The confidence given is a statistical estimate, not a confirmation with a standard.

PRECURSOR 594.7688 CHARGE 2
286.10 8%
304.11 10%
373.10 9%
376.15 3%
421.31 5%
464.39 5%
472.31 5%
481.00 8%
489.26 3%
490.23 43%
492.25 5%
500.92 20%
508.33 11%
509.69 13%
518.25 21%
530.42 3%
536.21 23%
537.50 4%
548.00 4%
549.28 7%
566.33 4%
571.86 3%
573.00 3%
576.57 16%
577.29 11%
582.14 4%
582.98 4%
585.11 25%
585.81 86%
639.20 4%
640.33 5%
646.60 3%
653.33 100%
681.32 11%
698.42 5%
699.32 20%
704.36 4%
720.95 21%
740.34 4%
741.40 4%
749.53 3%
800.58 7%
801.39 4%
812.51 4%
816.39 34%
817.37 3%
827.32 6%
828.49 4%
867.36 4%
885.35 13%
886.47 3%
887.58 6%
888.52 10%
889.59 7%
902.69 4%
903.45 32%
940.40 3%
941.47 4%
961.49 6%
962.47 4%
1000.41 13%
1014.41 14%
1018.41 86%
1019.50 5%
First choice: GIDSYYWER [0.99]
Intensity explained: 69%; Backbone bonds with an ion: 7 of 8; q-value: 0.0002; Observed mass: 1187.523 Da; Order not fixed by the main ion series: G1-I2
Ions assigned: y2 = 304.11, b4 = 373.10, y3-H2O = 472.31, y3 = 490.23, y7-H2O++ = 500.92, y7++ = 509.69, b5-H2O = 518.25, b5 = 536.21, precursor-H2O++ = 585.81, y4 = 653.33, b6-H2O = 681.32, b6 = 699.32, y5 = 816.39, y5 13C = 817.37, b7-H2O = 867.36, b7 = 885.35, b7 13C = 886.47, y6 = 903.45, y7-H2O = 1000.41, b8 = 1014.41, y7 = 1018.41, y7 13C = 1019.50

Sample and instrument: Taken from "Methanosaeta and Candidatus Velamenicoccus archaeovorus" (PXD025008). Conditions of this sample: run type: fraction series; organism: Methanosaeta and Candidatus Velamenicoccus archaeovorus (enrichment culture); material: cells; medium: methanogenic medium with limonene as carbon source; extract: 10 000 S pellet (10kS cells); fraction: gel slice 04. For digestion, trypsin was used. Spectra were acquired by CID fragmentation; the instrument was LTQ Orbitrap Velos. Fragments were measured at unit resolution, so match them within 0.5 m/z.